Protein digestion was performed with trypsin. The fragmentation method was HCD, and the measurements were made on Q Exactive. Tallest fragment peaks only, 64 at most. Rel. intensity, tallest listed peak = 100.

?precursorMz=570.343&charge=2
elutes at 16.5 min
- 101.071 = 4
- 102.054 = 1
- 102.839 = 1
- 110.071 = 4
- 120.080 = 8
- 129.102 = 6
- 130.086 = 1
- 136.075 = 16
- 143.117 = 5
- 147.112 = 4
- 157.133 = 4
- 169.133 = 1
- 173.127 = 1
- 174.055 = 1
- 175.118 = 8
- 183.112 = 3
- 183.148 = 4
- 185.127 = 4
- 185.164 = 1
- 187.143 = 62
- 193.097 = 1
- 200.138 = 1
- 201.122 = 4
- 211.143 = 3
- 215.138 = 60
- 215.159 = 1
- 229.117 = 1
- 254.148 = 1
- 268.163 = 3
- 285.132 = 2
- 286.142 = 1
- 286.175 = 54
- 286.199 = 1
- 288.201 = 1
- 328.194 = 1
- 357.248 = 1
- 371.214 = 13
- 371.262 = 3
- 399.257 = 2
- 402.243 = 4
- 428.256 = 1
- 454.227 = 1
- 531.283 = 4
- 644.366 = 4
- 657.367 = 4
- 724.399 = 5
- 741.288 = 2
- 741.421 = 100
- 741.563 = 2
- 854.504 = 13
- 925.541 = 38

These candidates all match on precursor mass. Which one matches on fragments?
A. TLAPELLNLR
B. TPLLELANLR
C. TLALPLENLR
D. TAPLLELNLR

C fits best. In terms of matched b and y ions, the counts are 7 for A, 3 for B, 12 for C and 4 for D.

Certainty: 0.99
Peaks accounted for:
102.054  E immonium
157.133  LA-CO internal
175.118  y(1)
183.148  LP-CO internal
185.127  LA internal
187.143  a(2)
211.143  LP internal
215.138  b(2)
268.163  b(3)-H2O
286.175  b(3)
288.201  y(2)
371.214  y(6)^2
371.262  a(4)
399.257  b(4)
402.243  y(3)
454.227  PLEN internal
531.283  y(4)
644.366  y(5)
724.399  y(6)-NH3
741.421  y(6)
854.504  y(7)
925.541  y(8)